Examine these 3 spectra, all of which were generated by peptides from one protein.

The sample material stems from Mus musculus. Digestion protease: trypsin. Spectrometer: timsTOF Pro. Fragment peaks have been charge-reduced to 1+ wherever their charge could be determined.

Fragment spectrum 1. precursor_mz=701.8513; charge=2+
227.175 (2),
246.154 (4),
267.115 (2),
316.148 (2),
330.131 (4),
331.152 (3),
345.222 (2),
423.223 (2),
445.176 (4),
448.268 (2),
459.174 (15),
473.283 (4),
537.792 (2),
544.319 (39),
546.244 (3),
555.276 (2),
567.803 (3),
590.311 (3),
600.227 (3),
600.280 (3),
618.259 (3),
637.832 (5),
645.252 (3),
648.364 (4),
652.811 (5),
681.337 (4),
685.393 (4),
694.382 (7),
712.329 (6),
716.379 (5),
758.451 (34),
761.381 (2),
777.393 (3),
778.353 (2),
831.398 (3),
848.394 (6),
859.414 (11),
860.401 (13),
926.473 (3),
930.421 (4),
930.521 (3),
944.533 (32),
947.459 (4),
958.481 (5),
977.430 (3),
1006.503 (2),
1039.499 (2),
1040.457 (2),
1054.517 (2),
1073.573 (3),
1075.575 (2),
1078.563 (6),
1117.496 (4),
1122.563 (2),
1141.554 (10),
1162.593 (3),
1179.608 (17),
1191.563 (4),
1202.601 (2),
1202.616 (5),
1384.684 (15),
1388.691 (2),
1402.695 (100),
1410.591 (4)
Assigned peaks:
| m/z | ion |
|---|---|
| 246.154 | y2 +AR |
| 345.222 | y3 +V |
| 473.283 | y4 +Q |
| 544.319 | y5 +A |
| 758.451 | y6 +K(hib) |
| 944.533 | y7 +W |
| 1073.573 | y8 +E |
| 1202.616 | y9 +E |
| 330.131 | b3 +AEE |
| 459.174 | b4 +E |
| 645.252 | b5 +W |
| 930.421 | b7 +K(hib)A |
| 1040.457 | b8-H2O |
| 1402.695 | prec |
Leading candidate: AEEEWK(hib)AQVAR
Confidence: fairly high, 90%
Lower-ranked matches: none close

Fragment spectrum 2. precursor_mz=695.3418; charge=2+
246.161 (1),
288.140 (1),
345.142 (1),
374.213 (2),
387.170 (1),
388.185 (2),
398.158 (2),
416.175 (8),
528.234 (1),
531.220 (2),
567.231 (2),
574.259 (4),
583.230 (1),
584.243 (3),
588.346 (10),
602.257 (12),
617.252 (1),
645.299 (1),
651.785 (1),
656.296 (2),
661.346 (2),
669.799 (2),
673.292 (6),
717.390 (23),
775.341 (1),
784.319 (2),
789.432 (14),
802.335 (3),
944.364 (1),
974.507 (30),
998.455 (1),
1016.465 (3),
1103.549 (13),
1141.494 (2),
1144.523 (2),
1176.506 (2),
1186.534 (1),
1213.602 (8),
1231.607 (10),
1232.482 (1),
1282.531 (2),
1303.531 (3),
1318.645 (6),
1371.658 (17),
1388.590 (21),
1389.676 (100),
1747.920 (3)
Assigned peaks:
| m/z | ion |
|---|---|
| 246.161 | y2 +AR |
| 374.213 | y3 +Q |
| 588.346 | y4 +K(hib) |
| 717.390 | y5 +E |
| 974.507 | y7 +WA |
| 1103.549 | y8 +E |
| 1231.607 | y9 +Q |
| 1318.645 | y10 +S |
| 416.175 | b4 |
| 602.257 | b5 +W |
| 673.292 | b6 +A |
| 802.335 | b7 +E |
| 1016.465 | b8 +K(hib) |
| 1144.523 | b9 +Q |
| 1213.602 | y9-H2O |
| 584.243 | b5-H2O |
| 784.319 | b7-H2O |
| 998.455 | b8-H2O |
| 388.185 | a4 |
| 574.259 | a5 |
| 645.299 | a6 |
| 1389.676 | prec |
| 345.142 | internal SQE |
| 531.220 | internal SQEW |
Leading candidate: ASQEWAEK(hib)QAR
Confidence: fairly high, 90%
Lower-ranked matches: none close

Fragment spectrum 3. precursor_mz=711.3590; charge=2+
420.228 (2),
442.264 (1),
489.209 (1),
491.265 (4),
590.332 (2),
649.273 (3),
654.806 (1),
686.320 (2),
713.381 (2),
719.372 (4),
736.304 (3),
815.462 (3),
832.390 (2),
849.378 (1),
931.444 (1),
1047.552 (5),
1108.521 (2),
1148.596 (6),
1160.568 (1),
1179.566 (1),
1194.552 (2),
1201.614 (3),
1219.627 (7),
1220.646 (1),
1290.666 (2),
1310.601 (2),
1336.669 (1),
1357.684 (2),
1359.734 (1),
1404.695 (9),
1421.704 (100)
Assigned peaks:
| m/z | ion |
|---|---|
| 420.228 | y3 +C(cam)LK |
| 491.265 | y4 +A |
| 590.332 | y5 +V |
| 719.372 | y6 +E |
| 1047.552 | y8 +NK(hib) |
| 1148.596 | y9 +T |
| 1219.627 | y10 +A |
| 1290.666 | y11 +A |
| 489.209 | b5 |
| 832.390 | b7 +K(hib)E |
| 931.444 | b8 +V |
| 1201.614 | y10-H2O |
| 686.320 | b6-NH3 |
| 1421.704 | prec |
Leading candidate: MAATNK(hib)EVAC(cam)LK
Confidence: fairly high, 90%
Lower-ranked matches: none close

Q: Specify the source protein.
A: Nuclear mitotic apparatus protein 1 (Numa1, E9Q7G0).